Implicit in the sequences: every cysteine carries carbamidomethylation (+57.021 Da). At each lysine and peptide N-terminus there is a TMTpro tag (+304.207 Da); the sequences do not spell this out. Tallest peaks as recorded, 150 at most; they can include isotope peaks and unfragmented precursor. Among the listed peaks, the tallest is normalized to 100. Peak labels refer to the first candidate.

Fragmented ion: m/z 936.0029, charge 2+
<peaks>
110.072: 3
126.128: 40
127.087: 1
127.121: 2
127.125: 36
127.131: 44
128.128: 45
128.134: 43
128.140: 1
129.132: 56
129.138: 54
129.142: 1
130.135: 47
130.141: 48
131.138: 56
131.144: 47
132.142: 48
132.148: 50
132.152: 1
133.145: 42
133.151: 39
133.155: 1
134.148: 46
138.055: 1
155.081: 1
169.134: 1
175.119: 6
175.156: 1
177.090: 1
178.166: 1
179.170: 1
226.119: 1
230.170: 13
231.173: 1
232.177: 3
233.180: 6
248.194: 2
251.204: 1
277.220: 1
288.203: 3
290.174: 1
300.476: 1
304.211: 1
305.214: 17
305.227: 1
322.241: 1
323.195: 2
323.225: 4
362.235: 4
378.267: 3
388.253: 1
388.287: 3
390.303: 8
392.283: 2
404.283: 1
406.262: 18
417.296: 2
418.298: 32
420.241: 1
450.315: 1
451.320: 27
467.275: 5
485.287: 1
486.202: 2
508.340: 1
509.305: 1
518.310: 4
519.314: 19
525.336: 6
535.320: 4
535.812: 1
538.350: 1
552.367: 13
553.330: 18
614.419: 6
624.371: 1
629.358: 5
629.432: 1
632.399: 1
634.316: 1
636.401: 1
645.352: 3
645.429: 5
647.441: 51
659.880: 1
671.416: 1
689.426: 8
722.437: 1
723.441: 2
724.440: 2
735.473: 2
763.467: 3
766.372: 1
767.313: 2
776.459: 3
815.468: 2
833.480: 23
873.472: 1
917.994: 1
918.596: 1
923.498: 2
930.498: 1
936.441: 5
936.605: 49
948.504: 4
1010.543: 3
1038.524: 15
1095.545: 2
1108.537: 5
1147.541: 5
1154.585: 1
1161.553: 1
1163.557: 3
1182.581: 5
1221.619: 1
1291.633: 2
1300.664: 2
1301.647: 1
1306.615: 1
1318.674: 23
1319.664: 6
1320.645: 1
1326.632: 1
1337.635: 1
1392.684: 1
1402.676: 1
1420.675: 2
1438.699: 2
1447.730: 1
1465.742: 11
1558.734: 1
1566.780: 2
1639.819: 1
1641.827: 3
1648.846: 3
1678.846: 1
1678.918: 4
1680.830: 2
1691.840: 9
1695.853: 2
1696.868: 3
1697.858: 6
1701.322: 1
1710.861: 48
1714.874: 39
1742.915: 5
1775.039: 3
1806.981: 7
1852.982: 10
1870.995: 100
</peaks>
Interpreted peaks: [(1870.995, "parent"), (129.132, "tag reporter"), (131.138, "tag reporter"), (129.138, "tag reporter"), (132.148, "tag reporter"), (130.141, "tag reporter"), (132.142, "tag reporter"), (131.144, "tag reporter"), (130.135, "tag reporter"), (134.148, "tag reporter"), (128.128, "tag reporter"), (127.131, "tag reporter"), (128.134, "tag reporter"), (133.145, "tag reporter"), (126.128, "tag reporter"), (133.151, "tag reporter"), (127.125, "tag reporter"), (451.320, "y(1)"), (1318.674, "y(9)"), (833.480, "y(5)"), (553.330, "b(2)"), (406.262, "b(1)"), (305.214, "tag ion"), (1038.524, "b(6)"), (552.367, "y(2)"), (1465.742, "y(10)"), (689.426, "y(3)"), (525.336, "a(2)"), (1108.537, "y(7)"), (1182.581, "b(8)"), (948.504, "y(6)"), (535.320, "b(2)-H2O"), (110.072, "imm H"), (763.467, "b(4)"), (776.459, "y(4)"), (378.267, "a(1)"), (1420.675, "b(10)"), (1300.664, "y(9)-H2O"), (815.468, "y(5)-H2O"), (1095.545, "b(7)"), (735.473, "a(4)"), (923.498, "b(5)"), (127.121, "tag reporter"), (486.202, "internal PLCD"), (129.142, "tag reporter"), (1154.585, "a(8)"), (930.498, "y(6)-H2O"), (133.155, "tag reporter"), (1447.730, "y(10)-H2O"), (1392.684, "a(10)"), (132.152, "tag reporter"), (128.140, "tag reporter"), (671.416, "y(3)-H2O"), (1221.619, "y(8)"), (1402.676, "b(10)-H2O")]
Putative IDs:
#1 TFPLCDGSHTK (confidence 99%)
Modified residues: only the fixed ones | Elemental formula: C70[13C]14H133N17[15N]4O24S | Precursor mass error: +0.4 ppm | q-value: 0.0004 | Organism: Python bivittatus | Precursor neutral mass: 1869.991 Da | Stretches of unproven order: none

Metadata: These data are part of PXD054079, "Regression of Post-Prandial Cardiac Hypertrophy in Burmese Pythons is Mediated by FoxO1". Origin (species): Python bivittatus. Enzyme: trypsin. Acquired on Q Exactive HF-X. Fragment peaks have been charge-reduced to 1+ wherever their charge could be determined.